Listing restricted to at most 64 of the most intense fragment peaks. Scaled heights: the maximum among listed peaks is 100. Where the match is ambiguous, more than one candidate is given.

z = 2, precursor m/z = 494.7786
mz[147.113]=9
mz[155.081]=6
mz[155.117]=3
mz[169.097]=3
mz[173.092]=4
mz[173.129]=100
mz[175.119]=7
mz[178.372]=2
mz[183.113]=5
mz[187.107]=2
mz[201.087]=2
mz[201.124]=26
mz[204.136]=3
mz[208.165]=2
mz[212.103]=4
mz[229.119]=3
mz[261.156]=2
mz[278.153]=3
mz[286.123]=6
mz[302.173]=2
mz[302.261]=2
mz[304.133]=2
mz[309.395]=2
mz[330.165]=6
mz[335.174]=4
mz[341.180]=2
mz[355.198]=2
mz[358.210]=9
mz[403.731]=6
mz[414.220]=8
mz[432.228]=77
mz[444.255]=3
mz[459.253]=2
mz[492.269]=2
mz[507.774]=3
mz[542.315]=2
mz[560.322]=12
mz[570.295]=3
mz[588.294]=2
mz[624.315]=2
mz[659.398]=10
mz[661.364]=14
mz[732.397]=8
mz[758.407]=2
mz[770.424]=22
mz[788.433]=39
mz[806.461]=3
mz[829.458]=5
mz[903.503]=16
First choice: TVEVKPGMK - 0.99
Mods: none
Formula: C43H77N11O13S
Theoretical neutral mass: 987.5423 Da
Bonds covered: 8 of 8
Measured neutral mass: 987.543 Da
Assignments: y1 (147.113), internal PG (155.081), a2 (173.129), b2-H2O (183.113), b2 (201.124), internal VE (229.119), y2 (278.153), internal PGM (286.123), a3 (302.173), b3 (330.165), y3 (335.174), y4-H2O (414.220), y4 (432.228), y8++ (444.255), y5 (560.322), y6 (659.398), y7-H2O (770.424), y7 (788.433)

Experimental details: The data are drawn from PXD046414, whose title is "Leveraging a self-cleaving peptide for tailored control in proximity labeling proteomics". Source organism: Homo sapiens. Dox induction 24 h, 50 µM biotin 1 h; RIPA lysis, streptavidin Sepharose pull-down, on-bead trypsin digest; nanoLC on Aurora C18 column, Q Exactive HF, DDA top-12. The sample: material: cells; extract: streptavidin pull-down of biotinylated proteins. The protein sample was treated with trypsin for digestion. Instrument: Q Exactive HF. Fragment peaks have been charge-reduced to 1+ wherever their charge could be determined.